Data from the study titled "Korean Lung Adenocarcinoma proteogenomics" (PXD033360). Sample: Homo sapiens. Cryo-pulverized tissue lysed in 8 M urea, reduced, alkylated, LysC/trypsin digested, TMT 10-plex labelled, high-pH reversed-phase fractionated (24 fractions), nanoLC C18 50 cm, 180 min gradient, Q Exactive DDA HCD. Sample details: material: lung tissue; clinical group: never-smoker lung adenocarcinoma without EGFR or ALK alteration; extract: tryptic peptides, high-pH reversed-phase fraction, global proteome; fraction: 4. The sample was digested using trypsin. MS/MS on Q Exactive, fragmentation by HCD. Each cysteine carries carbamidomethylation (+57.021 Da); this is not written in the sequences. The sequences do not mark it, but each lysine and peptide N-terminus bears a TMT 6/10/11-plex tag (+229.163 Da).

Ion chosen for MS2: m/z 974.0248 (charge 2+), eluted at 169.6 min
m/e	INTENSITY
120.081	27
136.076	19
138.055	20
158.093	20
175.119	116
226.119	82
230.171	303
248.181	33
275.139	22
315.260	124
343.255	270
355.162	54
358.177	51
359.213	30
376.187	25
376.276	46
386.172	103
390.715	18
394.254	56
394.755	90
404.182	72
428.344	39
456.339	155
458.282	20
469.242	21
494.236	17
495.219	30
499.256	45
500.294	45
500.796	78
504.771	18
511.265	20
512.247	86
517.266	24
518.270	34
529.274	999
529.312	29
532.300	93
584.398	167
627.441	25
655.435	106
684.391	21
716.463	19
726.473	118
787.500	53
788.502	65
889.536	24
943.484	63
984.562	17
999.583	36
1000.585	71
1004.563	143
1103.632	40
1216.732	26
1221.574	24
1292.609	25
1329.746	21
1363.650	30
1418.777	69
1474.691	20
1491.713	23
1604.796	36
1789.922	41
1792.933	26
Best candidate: LIQAAYDVLSDPQER
Est. probability: 0.99
Mods: only the fixed ones | Monoisotopic mass: 1946.0312 Da | Intensity explained: 69% | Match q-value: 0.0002 | Source protein: DnaJ homolog subfamily C member 21 (DNAJC21, Q5F1R6) | Species: Homo sapiens | Precursor neutral mass: 1946.035 Da | Residues whose order the peaks leave open: L9-D11, P12-E14
Fragment ions: 529.274 [y4], 230.171 [tag ion], 343.255 [b1], 584.398 [b3], 456.339 [b2], 1004.563 [b7], 315.260 [a1], 726.473 [b5], 175.119 [y1], 655.435 [b4], 512.247 [y4-NH3], 226.119 [int PQ], 1418.777 [b11], 943.484 [y8], 355.162 [int PQE], 1103.632 [b8], 428.344 [a2], 1604.796 [y14], 1363.650 [y12], 627.441 [a4], 1292.609 [y11], 1221.574 [y10], 889.536 [b6], 1491.713 [y13], 511.265 [y4-H2O], 158.093 [y1-NH3], 1474.691 [y13-NH3], 136.076 [imm(Y)]